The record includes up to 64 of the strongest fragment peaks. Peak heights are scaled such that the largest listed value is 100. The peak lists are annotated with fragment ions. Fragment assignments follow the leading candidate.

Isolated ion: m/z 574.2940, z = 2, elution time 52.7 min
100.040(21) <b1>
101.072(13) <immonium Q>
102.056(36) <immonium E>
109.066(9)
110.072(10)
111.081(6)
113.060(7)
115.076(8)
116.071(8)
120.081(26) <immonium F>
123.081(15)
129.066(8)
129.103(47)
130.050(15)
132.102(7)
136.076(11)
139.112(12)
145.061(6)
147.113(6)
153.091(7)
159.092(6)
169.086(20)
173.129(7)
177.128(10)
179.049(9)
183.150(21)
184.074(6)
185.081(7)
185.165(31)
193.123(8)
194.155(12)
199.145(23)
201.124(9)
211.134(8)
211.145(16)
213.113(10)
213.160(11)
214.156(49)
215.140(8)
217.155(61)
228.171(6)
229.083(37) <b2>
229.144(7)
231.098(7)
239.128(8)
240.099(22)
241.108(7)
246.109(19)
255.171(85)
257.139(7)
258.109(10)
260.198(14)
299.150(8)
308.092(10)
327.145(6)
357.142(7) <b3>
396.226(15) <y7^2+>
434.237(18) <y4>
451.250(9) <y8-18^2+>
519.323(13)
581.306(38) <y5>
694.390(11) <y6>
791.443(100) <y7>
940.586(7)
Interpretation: [+42.0106]-GEQPIFSTRA
Estimated confidence: 99%
Explained intensity: 30%
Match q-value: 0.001
Protein: Homer protein homolog 1 (Homer1, Q9Z2Y3)
Location: 2-11
Organism: Mus musculus
Measured neutral mass: 1146.573 Da

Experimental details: The sample analysed here came from Mus musculus. Experimental condition: material: brain; strain: C57BL/KS; genotype: Lepr db/+; health: lean control; time: age 15 weeks. Digestion: none; peptides measured without protease treatment. Fragmentation mode: HCD.